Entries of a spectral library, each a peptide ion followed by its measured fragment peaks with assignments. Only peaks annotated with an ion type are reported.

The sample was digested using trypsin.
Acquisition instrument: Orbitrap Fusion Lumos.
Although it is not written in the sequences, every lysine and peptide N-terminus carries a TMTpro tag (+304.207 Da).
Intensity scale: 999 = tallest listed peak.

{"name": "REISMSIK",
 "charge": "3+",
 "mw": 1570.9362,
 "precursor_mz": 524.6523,
 "ms2": [[295.682, 162, "b2 2+"], [305.214, 145, "whole tag"], [451.319, 999, "y1"], [461.260, 139, "b5 2+"], [461.314, 77, "b1"], [495.772, 86, "b6-H2O 2+"], [504.777, 352, "b6 2+"], [564.405, 215, "y2"], [573.331, 322, "b2-NH3"], [651.435, 418, "y3"], [686.415, 154, "b3-NH3"], [773.446, 360, "b4-NH3"], [869.506, 209, "y5"], [904.492, 79, "b5-NH3"], [921.513, 89, "b5"], [980.552, 157, "a6"], [990.536, 89, "b6-H2O"], [991.519, 214, "b6-NH3"], [1008.541, 285, "b6"], [1093.634, 463, "a7"], [1121.630, 194, "b7"]]}
Estimated confidence: 0.99

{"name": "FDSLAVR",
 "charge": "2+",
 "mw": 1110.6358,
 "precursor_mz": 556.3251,
 "ms2": [[175.119, 403, "y1"], [257.160, 102, "y2-NH3"], [272.159, 34, "internal SLA"], [274.186, 37, "y2"], [305.215, 73, "whole tag"], [328.197, 65, "y3-NH3"], [345.223, 51, "y3"], [424.287, 39, "a1"], [452.283, 77, "b1"], [458.309, 60, "y4"], [545.340, 999, "y5"], [547.319, 59, "parent-H2O 2+"], [567.310, 283, "b2"], [636.328, 57, "b3-H2O"], [654.341, 268, "b3"], [739.426, 94, "a4"], [767.427, 275, "b4"], [838.461, 307, "b5"]]}
Estimated confidence: 0.99

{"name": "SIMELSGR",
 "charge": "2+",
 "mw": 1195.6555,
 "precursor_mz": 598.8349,
 "ms2": [[175.119, 336, "y1"], [215.113, 149, "y2-NH3"], [232.139, 86, "y2"], [302.145, 223, "y3-NH3"], [305.213, 158, "whole tag"], [319.172, 95, "y3"], [392.245, 296, "b1"], [432.255, 764, "y4"], [487.318, 102, "b2-H2O"], [505.329, 397, "b2"], [589.828, 158, "parent-H2O 2+"], [636.371, 401, "b3"], [692.337, 167, "y6"], [737.414, 98, "a4"], [765.412, 999, "b4"], [805.418, 162, "y7"], [878.492, 324, "b5"], [965.519, 88, "b6"]]}
Estimated confidence: 0.99